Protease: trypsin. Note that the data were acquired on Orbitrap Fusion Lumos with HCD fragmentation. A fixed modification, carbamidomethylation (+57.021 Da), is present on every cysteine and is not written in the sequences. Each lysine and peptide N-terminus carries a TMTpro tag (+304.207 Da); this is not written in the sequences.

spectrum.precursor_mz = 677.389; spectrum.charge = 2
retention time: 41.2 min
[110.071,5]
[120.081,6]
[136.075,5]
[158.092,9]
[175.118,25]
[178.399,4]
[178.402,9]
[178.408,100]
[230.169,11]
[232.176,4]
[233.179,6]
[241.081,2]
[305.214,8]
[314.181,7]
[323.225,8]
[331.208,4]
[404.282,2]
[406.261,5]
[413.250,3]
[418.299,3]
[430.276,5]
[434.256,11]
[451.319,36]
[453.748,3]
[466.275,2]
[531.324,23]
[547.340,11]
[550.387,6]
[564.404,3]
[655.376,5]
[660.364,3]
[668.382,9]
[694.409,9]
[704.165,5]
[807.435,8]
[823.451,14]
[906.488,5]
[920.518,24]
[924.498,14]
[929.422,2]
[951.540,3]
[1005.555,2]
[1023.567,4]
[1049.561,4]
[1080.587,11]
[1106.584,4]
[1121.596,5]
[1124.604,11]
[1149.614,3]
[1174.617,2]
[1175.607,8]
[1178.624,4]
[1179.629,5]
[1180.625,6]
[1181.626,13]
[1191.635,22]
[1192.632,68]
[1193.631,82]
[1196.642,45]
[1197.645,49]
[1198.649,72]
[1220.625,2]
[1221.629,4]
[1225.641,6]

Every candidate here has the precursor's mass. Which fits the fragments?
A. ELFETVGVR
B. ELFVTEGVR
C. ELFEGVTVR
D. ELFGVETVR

Candidate A. b and y ions matched in the spectrum: 14 for A, 10 for B, 10 for C and 8 for D.

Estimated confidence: firm, 99%
Marked peaks:
120.08	immonium F
158.09	y1-NH3
175.12	y1
305.21	tag ion
314.18	y3-NH3
331.21	y3
406.26	a1
413.25	y4-NH3
430.28	y4
434.26	b1
531.32	y5
547.34	b2
660.36	y6
668.38	p-H2O 2+
694.41	b3
807.44	y7
823.45	b4
906.49	b5-H2O
920.52	y8
924.50	b5
1005.56	b6-H2O
1023.57	b6
1080.59	b7